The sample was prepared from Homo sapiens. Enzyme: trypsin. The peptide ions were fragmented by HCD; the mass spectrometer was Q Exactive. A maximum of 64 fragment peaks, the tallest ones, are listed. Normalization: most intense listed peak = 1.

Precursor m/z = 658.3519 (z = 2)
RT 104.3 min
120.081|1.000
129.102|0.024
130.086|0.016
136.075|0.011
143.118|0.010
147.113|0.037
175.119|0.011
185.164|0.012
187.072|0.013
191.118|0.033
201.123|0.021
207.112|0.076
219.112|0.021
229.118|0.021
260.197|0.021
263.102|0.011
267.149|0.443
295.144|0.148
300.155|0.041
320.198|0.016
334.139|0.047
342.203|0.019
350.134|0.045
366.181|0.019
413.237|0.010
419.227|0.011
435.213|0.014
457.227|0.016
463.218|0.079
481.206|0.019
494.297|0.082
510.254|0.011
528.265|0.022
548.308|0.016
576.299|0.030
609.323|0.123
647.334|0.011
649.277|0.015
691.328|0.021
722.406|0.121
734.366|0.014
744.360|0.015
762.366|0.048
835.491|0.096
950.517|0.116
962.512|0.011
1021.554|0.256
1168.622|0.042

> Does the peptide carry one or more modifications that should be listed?
The answer is no.

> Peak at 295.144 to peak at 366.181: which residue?
They sit 71.037 apart, and that matches alanine (A) (residue mass 71.037).

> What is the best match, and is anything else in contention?
FFADLLDYIKA (high, 99%)

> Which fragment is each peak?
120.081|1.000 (imm. F)
129.102|0.024 (?)
130.086|0.016 (?)
136.075|0.011 (imm. Y)
143.118|0.010 (?)
147.113|0.037 (?)
175.119|0.011 (?)
185.164|0.012 (?)
187.072|0.013 (AD internal)
191.118|0.033 (FA-CO internal)
201.123|0.021 (y(2)-NH3+)
207.112|0.076 (?)
219.112|0.021 (FA internal)
229.118|0.021 (DL internal)
260.197|0.021 (?)
263.102|0.011 (?)
267.149|0.443 (a(2)+)
295.144|0.148 (b(2)+)
300.155|0.041 (ADL internal)
320.198|0.016 (?)
334.139|0.047 (FAD internal)
342.203|0.019 (DLL internal)
350.134|0.045 (?)
366.181|0.019 (b(3)+)
413.237|0.010 (ADLL internal)
419.227|0.011 (?)
435.213|0.014 (?)
457.227|0.016 (DLLD internal)
463.218|0.079 (?)
481.206|0.019 (b(4)+)
494.297|0.082 (y(4)+)
510.254|0.011 (?)
528.265|0.022 (?)
548.308|0.016 (?)
576.299|0.030 (y(10)-NH3++)
609.323|0.123 (y(5)+)
647.334|0.011 (?)
649.277|0.015 (?)
691.328|0.021 (?)
722.406|0.121 (y(6)+)
734.366|0.014 (?)
744.360|0.015 (?)
762.366|0.048 (?)
835.491|0.096 (y(7)+)
950.517|0.116 (y(8)+)
962.512|0.011 (?)
1021.554|0.256 (y(9)+)
1168.622|0.042 (y(10)+)

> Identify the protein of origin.
Hypoxanthine-guanine phosphoribosyltransferase (HPRT1, P00492), residues 74 to 84.

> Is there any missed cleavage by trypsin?
1 missed: after K10.